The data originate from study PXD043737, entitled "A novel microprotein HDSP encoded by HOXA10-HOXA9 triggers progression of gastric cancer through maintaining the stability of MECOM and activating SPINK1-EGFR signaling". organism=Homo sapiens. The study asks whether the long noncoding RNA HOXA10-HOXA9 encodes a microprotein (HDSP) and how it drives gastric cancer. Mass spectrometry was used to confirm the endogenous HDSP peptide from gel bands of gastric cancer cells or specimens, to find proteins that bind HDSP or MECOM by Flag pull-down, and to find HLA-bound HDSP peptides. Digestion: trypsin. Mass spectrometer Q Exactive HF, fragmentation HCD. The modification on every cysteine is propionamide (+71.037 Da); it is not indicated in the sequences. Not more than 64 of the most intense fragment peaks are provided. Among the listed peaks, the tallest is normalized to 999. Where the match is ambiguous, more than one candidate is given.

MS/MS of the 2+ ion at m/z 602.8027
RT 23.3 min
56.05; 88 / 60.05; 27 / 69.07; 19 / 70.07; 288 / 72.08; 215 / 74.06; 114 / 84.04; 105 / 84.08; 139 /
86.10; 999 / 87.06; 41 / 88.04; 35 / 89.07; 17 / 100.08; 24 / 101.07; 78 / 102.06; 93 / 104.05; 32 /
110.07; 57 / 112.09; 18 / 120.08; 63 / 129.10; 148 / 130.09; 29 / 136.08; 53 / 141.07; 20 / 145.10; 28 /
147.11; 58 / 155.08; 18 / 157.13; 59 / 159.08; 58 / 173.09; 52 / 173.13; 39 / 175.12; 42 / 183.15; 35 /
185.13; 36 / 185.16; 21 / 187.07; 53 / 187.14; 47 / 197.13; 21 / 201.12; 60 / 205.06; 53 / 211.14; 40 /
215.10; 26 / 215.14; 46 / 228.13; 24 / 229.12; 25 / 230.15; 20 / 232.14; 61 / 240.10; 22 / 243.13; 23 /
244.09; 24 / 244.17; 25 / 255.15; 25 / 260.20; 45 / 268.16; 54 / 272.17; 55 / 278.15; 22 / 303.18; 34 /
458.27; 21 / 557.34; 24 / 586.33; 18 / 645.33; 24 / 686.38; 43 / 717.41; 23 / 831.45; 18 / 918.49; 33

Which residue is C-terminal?
Arginine, i.e. R.

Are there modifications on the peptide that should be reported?
Yes. To be listed: oxidation on M1.

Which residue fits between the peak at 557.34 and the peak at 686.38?
Gap: 129.04 | Match: glutamate (E) | Residue mass: 129.04

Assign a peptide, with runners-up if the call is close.
M[Oxidation]GGGSIEVSVPR (99%)

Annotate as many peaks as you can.
175.12 = y1 | 272.17 = y2 | 458.27 = y4 | 557.34 = y5 | 686.38 = y6 | 205.06 = b2 | 255.15 = y2-NH3 | 141.07 = b2-CH4SO | 173.13 = internal SI-CO | 197.13 = internal VP | 201.12 = internal SI | 215.14 = internal IE-CO | 229.12 = internal EV | 243.13 = internal IE | 60.05 = immonium S | 70.07 = immonium P | 72.08 = immonium V | 84.04 = immonium E-H2O | 86.10 = immonium L/I | 102.06 = immonium E | 104.05 = immonium M | 112.09 = immonium R-NH3

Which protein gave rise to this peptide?
Far upstream element-binding protein 3 (FUBP3, Q96I24), residues 251 to 262.

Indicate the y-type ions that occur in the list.
y1, y2, y4, y5 and y6.